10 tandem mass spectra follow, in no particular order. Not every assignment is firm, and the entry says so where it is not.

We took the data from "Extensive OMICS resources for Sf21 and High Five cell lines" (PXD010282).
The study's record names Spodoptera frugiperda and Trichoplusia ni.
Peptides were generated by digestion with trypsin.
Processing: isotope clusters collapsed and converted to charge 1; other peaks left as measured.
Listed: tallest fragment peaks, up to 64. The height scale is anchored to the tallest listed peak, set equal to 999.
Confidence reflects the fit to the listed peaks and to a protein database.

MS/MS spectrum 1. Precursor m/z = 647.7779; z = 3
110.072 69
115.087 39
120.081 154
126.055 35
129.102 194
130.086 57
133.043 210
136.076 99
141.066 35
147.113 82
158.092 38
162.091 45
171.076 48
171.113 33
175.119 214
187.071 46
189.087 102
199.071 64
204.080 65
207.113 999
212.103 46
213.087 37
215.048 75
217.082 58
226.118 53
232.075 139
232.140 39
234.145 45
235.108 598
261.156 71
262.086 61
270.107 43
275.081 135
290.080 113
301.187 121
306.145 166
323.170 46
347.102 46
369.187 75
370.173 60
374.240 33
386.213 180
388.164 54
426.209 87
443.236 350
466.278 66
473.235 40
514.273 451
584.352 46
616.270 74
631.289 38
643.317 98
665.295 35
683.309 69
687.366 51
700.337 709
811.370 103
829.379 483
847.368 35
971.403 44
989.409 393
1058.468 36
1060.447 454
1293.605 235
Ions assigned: no ion series assigned
Likeliest peptide: no peptide assigned

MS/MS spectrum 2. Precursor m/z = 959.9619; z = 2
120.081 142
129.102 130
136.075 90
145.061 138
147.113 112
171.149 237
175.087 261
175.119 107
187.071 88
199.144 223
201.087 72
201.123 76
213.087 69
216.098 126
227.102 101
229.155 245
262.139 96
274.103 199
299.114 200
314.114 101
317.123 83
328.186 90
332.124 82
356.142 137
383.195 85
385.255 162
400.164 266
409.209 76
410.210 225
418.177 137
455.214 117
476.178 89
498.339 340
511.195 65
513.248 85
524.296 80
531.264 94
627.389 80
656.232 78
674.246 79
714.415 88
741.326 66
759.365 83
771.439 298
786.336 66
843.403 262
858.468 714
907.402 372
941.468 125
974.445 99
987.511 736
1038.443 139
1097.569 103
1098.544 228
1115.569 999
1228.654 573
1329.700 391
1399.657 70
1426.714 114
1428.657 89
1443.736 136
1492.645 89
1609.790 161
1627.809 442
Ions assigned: no ion series assigned
Likeliest peptide: none found

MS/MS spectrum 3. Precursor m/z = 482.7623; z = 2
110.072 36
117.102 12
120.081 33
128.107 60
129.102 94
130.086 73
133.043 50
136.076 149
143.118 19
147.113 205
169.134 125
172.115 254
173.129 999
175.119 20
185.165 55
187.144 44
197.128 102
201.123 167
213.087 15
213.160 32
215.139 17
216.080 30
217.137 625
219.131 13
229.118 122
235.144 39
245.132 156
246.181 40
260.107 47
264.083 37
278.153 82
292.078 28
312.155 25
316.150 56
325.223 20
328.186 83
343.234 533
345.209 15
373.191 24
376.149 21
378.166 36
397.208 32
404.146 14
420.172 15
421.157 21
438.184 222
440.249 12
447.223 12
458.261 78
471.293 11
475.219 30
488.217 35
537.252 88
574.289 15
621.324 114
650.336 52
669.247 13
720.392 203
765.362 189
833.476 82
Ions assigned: 129.102 y(1)-H2O; 130.086 y(1)-NH3; 136.076 imm. Y; 147.113 y(1); 217.137 a(2); 245.132 b(2); 246.181 y(2); 312.155 internal-DPV; 325.223 y(3)-H2O; 343.234 y(3); 376.149 internal-YDP; 378.166 internal-VYD; 440.249 y(4)-H2O; 458.261 y(4); 475.219 internal-VYDP; 621.324 y(5); 720.392 y(6); 833.476 y(7)
Likeliest peptide: MLVYDPVK, 99%
Backbone bonds with an ion: 7 of 7
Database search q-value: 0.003

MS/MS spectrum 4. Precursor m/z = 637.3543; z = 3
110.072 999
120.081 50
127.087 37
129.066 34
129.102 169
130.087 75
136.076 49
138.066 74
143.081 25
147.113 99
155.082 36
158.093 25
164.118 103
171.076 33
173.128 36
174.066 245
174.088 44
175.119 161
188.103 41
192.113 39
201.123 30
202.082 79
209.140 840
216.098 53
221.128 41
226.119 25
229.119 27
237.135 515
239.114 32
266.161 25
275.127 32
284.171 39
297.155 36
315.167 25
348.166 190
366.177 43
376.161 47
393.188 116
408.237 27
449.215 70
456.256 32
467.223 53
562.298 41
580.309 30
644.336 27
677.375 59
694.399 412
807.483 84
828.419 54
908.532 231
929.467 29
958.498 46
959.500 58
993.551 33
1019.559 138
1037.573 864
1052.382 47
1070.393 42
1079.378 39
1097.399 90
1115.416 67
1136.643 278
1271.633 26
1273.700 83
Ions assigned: no ion series assigned
Likeliest peptide: unidentified

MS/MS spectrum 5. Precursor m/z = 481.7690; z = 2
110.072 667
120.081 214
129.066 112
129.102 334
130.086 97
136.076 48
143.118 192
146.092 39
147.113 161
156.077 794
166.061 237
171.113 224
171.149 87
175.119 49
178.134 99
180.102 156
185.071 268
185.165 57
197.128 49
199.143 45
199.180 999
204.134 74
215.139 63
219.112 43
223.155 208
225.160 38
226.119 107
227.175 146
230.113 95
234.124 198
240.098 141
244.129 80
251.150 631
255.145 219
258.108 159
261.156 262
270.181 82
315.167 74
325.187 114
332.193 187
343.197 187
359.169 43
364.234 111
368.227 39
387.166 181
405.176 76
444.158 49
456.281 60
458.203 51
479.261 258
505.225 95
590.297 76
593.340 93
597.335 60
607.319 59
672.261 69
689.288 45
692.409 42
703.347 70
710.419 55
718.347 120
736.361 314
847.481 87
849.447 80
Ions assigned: 120.081 imm. F; 129.102 y(1)-H2O; 130.086 y(1)-NH3; 147.113 y(1); 199.180 a(2); 227.175 b(2); 244.129 y(2)-NH3; 261.156 y(2); 315.167 y(3)-NH3; 332.193 y(3); 387.166 internal-EQF-H2O; 405.176 internal-EQF; 479.261 y(4); 590.297 y(5)-NH3; 607.319 y(5); 718.347 y(6)-H2O; 736.361 y(6); 849.447 y(7)
Likeliest peptide: LIEQFANK, 99%
Backbone bonds with an ion: 7 of 7
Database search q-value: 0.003

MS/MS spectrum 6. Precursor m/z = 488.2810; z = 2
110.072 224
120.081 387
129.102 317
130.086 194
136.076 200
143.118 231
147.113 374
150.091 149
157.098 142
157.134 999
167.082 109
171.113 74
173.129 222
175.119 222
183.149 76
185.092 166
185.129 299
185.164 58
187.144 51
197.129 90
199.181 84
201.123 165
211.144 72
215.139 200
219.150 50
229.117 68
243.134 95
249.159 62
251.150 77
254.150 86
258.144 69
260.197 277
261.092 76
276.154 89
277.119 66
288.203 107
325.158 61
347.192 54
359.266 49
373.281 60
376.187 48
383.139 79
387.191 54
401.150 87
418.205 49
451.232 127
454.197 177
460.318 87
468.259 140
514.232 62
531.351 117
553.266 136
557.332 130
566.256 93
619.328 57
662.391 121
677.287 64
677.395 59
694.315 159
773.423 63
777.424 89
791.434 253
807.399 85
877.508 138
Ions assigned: 129.102 y(1)-H2O; 130.086 y(1)-NH3; 147.113 y(1); 157.134 a(2); 185.129 b(2); 260.197 y(2); 373.281 y(3); 460.318 y(4); 531.351 y(5); 662.391 y(6); 773.423 y(7)-H2O; 791.434 y(7)
Likeliest peptide: ALEMASLLK, 99%
Backbone bonds with an ion: 7 of 8
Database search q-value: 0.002

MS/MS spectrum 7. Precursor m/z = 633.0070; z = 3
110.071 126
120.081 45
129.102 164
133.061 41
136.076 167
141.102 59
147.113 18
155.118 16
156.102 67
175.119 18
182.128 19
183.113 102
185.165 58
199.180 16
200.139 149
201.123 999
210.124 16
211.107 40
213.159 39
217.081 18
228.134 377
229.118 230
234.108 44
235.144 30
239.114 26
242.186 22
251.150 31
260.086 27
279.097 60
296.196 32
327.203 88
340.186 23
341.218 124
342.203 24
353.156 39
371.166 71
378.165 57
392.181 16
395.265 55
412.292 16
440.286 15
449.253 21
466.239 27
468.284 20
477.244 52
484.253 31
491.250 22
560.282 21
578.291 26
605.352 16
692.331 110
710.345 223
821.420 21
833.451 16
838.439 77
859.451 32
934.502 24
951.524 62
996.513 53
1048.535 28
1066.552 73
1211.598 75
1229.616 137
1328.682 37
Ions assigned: no ion series assigned
Likeliest peptide: unassigned

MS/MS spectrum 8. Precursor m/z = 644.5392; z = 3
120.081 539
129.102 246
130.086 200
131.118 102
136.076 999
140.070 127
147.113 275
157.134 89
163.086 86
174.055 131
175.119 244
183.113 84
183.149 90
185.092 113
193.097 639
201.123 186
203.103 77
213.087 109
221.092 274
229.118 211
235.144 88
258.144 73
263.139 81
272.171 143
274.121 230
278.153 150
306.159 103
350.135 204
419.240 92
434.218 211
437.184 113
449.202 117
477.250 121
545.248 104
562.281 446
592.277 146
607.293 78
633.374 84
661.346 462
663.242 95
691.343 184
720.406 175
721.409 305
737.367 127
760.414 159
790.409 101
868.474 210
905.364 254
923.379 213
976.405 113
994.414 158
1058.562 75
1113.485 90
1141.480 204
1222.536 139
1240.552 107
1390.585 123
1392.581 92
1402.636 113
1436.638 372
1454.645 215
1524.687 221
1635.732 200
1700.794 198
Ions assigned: no ion series assigned
Likeliest peptide: unidentified

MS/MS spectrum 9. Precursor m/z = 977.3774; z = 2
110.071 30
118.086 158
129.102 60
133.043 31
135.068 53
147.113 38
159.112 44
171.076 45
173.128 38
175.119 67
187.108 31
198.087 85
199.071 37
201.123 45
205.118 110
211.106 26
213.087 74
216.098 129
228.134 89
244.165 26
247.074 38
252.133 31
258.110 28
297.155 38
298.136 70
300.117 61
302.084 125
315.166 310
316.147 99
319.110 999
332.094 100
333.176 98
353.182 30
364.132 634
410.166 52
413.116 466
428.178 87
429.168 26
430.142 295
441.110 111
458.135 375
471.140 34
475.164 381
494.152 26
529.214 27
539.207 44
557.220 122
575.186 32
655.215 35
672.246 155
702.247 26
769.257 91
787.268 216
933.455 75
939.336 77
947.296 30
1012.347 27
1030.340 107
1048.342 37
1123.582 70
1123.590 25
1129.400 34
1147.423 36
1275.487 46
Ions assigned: no ion series assigned
Likeliest peptide: not identified

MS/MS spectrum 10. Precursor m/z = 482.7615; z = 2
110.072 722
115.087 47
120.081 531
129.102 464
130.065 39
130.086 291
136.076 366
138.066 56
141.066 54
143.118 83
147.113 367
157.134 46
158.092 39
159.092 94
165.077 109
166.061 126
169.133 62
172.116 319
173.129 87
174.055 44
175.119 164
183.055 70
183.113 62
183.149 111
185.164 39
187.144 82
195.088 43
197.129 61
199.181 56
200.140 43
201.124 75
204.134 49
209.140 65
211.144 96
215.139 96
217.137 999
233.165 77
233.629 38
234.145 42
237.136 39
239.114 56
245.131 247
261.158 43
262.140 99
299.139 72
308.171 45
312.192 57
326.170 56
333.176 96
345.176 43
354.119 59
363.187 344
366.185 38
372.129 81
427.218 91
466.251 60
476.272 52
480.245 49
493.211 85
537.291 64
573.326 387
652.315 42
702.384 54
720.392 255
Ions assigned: 120.081 imm. F; 129.102 y(1)-H2O; 130.086 y(1)-NH3; 147.113 y(1); 183.149 internal-PI-CO; 187.144 internal-IT-CO; 197.129 internal-IT-H2O; 211.144 internal-PI; 215.139 internal-IT; 217.137 a(2); 233.165 internal-IF-CO; 245.131 b(2); 261.158 internal-IF; 262.140 y(2); 312.192 internal-PIT; 345.176 y(3)-H2O; 363.187 y(3); 427.218 internal-PITD; 476.272 y(4); 573.326 y(5); 702.384 y(6)-H2O; 720.392 y(6)
Likeliest peptide: MIFPITDK, 98%
Backbone bonds with an ion: 6 of 7
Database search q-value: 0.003